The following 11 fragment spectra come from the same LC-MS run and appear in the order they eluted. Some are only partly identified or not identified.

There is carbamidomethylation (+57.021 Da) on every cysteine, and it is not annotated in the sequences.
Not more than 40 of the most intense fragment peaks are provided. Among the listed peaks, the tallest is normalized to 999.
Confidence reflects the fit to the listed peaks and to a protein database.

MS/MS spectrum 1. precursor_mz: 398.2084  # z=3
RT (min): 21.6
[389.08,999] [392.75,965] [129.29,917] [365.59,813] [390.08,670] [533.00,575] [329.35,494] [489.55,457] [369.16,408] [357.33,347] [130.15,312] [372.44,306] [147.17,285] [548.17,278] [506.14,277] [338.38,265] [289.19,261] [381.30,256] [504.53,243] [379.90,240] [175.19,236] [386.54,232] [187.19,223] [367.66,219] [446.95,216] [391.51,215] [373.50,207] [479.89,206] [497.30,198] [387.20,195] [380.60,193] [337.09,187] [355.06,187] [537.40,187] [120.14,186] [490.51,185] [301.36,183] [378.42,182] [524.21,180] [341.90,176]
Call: KSSEKEDLEK
Match probability: 98%
Precursor mass error: +4.2 ppm; Matched intensity: 19%; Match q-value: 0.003; Protein's organism: Mus musculus
Explained peaks: 389.08 y3, 533.00 y9(2+), 489.55 y8(2+), 147.17 y1, 381.30 y6(2+)

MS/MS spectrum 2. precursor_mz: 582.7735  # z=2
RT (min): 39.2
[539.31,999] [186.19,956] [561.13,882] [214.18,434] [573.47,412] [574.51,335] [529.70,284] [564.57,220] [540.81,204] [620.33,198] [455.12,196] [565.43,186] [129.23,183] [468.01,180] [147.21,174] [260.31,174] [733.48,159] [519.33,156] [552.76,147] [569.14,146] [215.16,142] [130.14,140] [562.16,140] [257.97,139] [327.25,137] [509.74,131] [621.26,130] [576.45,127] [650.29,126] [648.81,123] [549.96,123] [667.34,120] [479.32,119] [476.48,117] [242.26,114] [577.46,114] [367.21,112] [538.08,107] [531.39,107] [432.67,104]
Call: GSDGDLTSGDLK
Match probability: 99%
Precursor mass error: +1.6 ppm; Matched intensity: 17%; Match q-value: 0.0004; Protein's organism: Mus musculus
Explained peaks: 573.47 parent-18(2+), 620.33 y6, 129.23 y1-18, 147.21 y1, 260.31 y2, 733.48 y7, 519.33 y5, 242.26 y2-18 or b3-18

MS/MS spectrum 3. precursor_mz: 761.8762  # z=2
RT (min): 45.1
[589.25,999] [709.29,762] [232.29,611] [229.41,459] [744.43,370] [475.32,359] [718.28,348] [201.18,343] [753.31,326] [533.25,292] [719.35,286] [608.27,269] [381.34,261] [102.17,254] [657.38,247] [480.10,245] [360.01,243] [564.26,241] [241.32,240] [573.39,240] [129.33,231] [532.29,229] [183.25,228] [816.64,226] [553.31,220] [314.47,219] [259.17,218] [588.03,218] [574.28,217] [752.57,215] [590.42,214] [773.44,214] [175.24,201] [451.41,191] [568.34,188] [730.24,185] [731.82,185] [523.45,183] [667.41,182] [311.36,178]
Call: EAANTVDITQVM(ox)SK
Match probability: 90%
Precursor mass error: +2.2 ppm; Matched intensity: 23%; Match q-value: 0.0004
Explained peaks: 709.29 y6, 201.18 b2, 753.31 parent-18(2+), 608.27 y5, 381.34 y3, 102.17 a1, 480.10 y4, 568.34 b6-18

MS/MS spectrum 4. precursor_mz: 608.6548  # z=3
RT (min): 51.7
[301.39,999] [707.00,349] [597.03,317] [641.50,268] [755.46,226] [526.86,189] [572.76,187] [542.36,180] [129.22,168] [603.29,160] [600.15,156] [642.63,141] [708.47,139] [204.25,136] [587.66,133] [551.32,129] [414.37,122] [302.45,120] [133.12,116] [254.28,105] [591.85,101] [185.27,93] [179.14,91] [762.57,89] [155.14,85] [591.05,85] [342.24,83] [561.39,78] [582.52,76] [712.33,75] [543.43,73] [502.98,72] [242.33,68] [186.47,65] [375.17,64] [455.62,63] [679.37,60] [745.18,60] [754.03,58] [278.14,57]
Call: KFFAGGVCTTNVQIPGK
Match probability: 99%
Precursor mass error: +1.4 ppm; Matched intensity: 44%; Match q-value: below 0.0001; Protein's organism: Mus musculus
Explained peaks: 301.39 y3, 641.50 y6, 755.46 y7, 542.36 y5, 129.22 y1-18, 642.63 y6 M+1, 204.25 y2, 551.32 b5, 414.37 y4, 762.57 b14(2+), 543.43 y5 M+1, 679.37 a7

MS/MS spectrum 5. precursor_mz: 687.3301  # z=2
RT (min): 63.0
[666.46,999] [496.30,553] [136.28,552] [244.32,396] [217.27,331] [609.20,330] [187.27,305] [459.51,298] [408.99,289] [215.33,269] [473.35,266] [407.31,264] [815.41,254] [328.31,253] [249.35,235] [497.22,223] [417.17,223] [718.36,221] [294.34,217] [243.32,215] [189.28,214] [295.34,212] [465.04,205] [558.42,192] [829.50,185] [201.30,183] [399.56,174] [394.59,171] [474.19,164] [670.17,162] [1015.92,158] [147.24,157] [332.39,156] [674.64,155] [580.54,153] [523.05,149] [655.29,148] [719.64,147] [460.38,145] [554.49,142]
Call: SEDQVCTFLFK
Match probability: 90%
Precursor mass error: +9.0 ppm; Matched intensity: 21%; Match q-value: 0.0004; Protein's organism: Mus musculus
Explained peaks: 217.27 b2, 407.31 y3, 815.41 y6, 328.31 y5(2+), 294.34 y2, 189.28 a2, 147.24 y1, 332.39 b3, 655.29 y5, 554.49 y4

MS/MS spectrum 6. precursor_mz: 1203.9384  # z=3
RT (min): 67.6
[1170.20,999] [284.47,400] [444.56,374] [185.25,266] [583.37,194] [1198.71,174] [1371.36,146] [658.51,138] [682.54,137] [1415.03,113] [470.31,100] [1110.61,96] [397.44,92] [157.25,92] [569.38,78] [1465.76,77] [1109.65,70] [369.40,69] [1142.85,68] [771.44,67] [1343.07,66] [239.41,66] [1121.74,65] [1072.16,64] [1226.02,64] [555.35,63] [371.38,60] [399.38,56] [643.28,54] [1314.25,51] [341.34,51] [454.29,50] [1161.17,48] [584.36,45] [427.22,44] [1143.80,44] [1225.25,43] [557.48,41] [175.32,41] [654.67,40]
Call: ALVIGEVTSGGCQPPQTYHVDDTHLYITIPTAR
Match probability: 90%
Precursor mass error: +0.0 ppm; Matched intensity: 45%; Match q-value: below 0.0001; Protein's organism: Mus musculus
Explained peaks: 284.47 b3, 444.56 y4, 185.25 b2, 583.37 b6, 658.51 y6, 682.54 b7, 397.44 b4, 157.25 a2 or y1-18, 369.40 a4, 1142.85 y31(3+), 771.44 y7, 1072.16 y29(3+), 454.29 b5, 584.36 b6 M+1, 557.48 y5, 175.32 y1

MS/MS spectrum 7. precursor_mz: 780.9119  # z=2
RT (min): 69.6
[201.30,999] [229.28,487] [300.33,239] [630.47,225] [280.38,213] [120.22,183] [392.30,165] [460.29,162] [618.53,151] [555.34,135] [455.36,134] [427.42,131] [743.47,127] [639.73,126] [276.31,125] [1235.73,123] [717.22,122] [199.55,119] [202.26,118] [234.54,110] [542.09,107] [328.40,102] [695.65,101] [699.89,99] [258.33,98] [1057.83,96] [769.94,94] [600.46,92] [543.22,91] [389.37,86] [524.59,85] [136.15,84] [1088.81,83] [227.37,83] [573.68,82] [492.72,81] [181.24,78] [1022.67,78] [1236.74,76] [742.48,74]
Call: EPVFSEELGLAIEK
Match probability: 99%
Precursor mass error: +0.6 ppm; Matched intensity: 30%; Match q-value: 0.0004
Explained peaks: 630.47 y6, 120.22 imm(F), 460.29 y4, 618.53 y11(2+), 555.34 y5-18, 455.36 b4-18, 743.47 y7, 276.31 y2, 1235.73 y11, 258.33 y2-18, 389.37 y3, 1088.81 y10, 227.37 b2, 1236.74 y11 M+1

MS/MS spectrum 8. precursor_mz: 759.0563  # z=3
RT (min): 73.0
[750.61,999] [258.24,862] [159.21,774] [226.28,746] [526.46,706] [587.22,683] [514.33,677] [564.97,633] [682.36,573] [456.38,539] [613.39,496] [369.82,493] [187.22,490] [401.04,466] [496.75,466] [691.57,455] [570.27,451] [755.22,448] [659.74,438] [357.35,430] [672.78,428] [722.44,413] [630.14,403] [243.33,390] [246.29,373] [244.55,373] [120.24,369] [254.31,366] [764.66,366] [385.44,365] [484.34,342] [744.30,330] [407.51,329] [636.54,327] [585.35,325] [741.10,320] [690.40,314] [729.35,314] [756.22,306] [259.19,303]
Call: SVAILTSGVTAGAAEEFTYIM(ox)K
Match probability: 90%
Precursor mass error: +0.8 ppm; Matched intensity: 26%; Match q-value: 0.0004; Protein's organism: Mus musculus
Explained peaks: 258.24 b3, 159.21 a2, 564.97 b13(2+), 187.22 b2, 570.27 y4, 120.24 imm(F), 484.34 b5, 407.51 y3, 585.35 b6, 729.35 b16(2+) or b8

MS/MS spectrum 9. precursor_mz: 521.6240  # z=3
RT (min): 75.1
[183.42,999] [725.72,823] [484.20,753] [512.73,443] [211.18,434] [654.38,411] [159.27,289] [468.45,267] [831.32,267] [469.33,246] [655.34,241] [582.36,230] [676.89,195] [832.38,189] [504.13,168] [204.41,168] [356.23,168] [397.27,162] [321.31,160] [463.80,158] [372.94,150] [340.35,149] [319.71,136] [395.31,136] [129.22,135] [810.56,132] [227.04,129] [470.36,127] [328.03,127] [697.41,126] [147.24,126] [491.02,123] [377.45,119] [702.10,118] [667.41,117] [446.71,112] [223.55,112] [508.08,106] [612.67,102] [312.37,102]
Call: LPEELLDVWAHLK
Match probability: 99%
Precursor mass error: -0.2 ppm; Matched intensity: 47%; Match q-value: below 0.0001; Protein's organism: Mus musculus
Explained peaks: 725.72 y12(2+), 484.20 y12(3+), 211.18 b2, 654.38 y5, 159.27 imm(W), 468.45 y4, 582.36 b5, 676.89 y11(2+), 397.27 y3, 340.35 b3, 810.56 b7, 328.03 y8(3+) or y5(2+), 147.24 y1, 377.45 y6(2+), 612.67 y10(2+)

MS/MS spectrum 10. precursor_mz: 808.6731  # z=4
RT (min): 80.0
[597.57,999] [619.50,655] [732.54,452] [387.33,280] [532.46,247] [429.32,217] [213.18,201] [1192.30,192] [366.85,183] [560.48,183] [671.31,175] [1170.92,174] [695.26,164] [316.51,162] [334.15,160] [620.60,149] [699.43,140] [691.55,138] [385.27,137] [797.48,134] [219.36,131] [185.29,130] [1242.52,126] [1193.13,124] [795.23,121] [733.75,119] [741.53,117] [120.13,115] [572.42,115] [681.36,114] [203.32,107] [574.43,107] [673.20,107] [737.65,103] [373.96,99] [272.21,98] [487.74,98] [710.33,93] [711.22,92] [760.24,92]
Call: ETETEVLLLEHDVPHQPFSQAVLSFLPR
Match probability: 60%
Explained peaks: 619.50 y5, 732.54 y6, 532.46 y4, 213.18 b2-18, 1192.30 b21-18(2+), 366.85 y6(2+), 671.31 b6-18, 620.60 y5 M+1, 385.27 y3, 120.13 imm(F), 572.42 b5-18, 203.32 a2, 272.21 y2

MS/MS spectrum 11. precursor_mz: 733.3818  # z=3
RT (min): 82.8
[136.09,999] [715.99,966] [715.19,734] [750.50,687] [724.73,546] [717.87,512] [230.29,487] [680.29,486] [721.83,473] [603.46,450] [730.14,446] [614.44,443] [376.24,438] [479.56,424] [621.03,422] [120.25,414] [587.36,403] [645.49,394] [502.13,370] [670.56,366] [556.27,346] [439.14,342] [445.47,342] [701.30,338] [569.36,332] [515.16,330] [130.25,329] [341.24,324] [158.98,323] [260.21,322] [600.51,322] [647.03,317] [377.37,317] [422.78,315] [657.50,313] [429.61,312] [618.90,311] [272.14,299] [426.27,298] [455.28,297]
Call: SAAAGALAGVMGAYLGSPIYMVK
Match probability: 90%
Precursor mass error: -1.8 ppm; Matched intensity: 21%; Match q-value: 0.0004; Protein's organism: Mus musculus
Explained peaks: 136.09 imm(Y), 750.50 y6, 230.29 b3, 479.56 b12(2+), 670.56 b9, 515.16 b13(2+), 272.14 b7(2+)

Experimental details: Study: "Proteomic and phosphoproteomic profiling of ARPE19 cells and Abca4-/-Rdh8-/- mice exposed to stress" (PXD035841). The study's record names Homo sapiens and Mus musculus. Sample details: genotype: Abca4-/-Rdh8-/- double knockout; material: retina. Digested with trypsin. The instrument in this experiment was Orbitrap Fusion Lumos; ions were fragmented by HCD. Fragments were measured at unit resolution, so match them within 0.5 m/z.